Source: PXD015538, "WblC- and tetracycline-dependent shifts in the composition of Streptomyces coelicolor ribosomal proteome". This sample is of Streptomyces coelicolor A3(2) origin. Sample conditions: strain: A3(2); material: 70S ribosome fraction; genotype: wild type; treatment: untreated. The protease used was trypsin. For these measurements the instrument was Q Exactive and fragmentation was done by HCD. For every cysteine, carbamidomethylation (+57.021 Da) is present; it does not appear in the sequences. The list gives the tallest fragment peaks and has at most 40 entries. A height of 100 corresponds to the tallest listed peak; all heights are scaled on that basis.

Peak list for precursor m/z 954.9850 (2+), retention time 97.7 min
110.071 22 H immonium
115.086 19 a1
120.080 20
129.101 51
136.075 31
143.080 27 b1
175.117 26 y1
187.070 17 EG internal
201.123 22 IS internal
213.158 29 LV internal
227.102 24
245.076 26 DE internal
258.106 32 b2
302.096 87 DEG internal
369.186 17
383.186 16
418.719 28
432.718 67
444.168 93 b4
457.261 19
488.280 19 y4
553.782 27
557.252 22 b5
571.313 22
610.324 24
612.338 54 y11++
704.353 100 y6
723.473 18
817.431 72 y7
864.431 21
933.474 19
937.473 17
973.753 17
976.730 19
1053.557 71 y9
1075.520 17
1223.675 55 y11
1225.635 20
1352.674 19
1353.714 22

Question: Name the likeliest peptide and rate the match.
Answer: (+43.01)-VDEGIEGLVHISELAER
Conf.: highly likely

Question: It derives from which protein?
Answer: Small ribosomal subunit protein bS1 (rpsA, Q9S2K5), residues 316 to 332.